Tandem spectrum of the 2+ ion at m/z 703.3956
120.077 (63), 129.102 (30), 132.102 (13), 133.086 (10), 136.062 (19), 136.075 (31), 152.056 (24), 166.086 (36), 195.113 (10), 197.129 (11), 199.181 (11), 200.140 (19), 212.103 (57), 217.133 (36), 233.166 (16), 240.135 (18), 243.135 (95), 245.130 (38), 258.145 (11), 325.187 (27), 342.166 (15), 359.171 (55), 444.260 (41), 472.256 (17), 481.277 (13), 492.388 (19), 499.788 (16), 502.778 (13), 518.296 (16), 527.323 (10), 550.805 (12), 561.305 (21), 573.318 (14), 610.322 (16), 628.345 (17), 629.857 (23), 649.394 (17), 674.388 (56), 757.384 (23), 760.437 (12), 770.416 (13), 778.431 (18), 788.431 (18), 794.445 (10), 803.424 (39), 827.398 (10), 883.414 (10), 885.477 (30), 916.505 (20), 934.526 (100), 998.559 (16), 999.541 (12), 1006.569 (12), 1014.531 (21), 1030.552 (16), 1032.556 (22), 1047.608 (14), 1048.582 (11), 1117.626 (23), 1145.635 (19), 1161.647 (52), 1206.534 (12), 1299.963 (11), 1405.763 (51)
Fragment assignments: 132.102 [y1] | 212.103 [int(PN)] | 217.133 [a2] | 240.135 [int(EK-H2O)] | 243.135 [y2-H2O] | 245.130 [b2] | 258.145 [int(EK)] | 325.187 [int(PNI)] | 359.171 [b3] | 444.260 [a4] | 472.256 [b4] | 481.277 [int(PNIGV)] | 518.296 [int(EKFL)] | 573.318 [b10++] | 610.322 [int(PNIGVE)] | 628.345 [b6] | 629.857 [y11++] | 649.394 [y5] | 757.384 [b7] | 760.437 [y6-H2O] | 778.431 [y6] | 885.477 [b8] | 916.505 [y8-H2O] | 934.526 [y8] | 1014.531 [b9-H2O] | 1032.556 [b9] | 1047.608 [y9] | 1145.635 [b10] | 1161.647 [y10] | 1405.763 [p]
Ranking:
* FPNIGVEKFLEL, 0.99
Modifications: none
Formula: C68H104N14O18
Precursor mass error: +8.1 ppm
Cleavages seen: 10 of 11
Organism: Homo sapiens
Precursor neutral mass: 1404.777 Da

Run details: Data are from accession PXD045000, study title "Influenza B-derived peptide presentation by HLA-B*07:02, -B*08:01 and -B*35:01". Sample organism: Homo sapiens. The workflow contained no protease digestion step. MS/MS acquired on Q Exactive.